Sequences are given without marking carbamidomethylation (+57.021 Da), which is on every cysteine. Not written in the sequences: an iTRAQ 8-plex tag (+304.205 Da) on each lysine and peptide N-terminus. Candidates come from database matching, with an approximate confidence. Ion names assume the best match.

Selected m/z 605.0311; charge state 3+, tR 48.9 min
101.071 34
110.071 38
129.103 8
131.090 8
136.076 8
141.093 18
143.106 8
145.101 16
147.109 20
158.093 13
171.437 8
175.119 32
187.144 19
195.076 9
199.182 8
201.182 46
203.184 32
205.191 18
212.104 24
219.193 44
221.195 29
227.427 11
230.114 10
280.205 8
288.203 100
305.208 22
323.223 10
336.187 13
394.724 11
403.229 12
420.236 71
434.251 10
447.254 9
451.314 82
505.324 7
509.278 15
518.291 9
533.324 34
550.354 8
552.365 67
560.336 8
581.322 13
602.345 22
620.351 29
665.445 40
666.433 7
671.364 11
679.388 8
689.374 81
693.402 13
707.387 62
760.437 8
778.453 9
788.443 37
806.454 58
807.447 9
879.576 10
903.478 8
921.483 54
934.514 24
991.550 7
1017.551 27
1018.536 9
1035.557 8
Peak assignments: 101.071 is imm(Q); 212.104 is internal QT-H2O; 230.114 is internal QT; 420.236 is b_1; 451.314 is y_1; 505.324 is a_2; 533.324 is b_2; 552.365 is y_2; 602.345 is b_3-H2O; 620.351 is b_3; 665.445 is y_3; 679.388 is a_4; 689.374 is b_4-H2O; 707.387 is b_4; 778.453 is a_5; 788.443 is b_5-H2O; 806.454 is b_5; 879.576 is y_5; 934.514 is b_6; 1017.551 is b_7-H2O; 1018.536 is b_7-NH3; 1035.557 is b_7
Peptide matches:
  DLSSVQTLLTK, confident, 99%
Calculated monoisotopic mass: 1812.0818 Da
Precursor mass error: -5.7 ppm
Explained intensity: 50%

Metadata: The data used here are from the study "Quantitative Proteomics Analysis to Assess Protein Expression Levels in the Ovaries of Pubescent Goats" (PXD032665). The sample originates from Capra hircus. The sample: strain: Anhui white goat; material: ovary; itraq mix: prepubertal and pubertal ovaries. Proteolysis: trypsin. Instrument for these spectra: Q Exactive HF.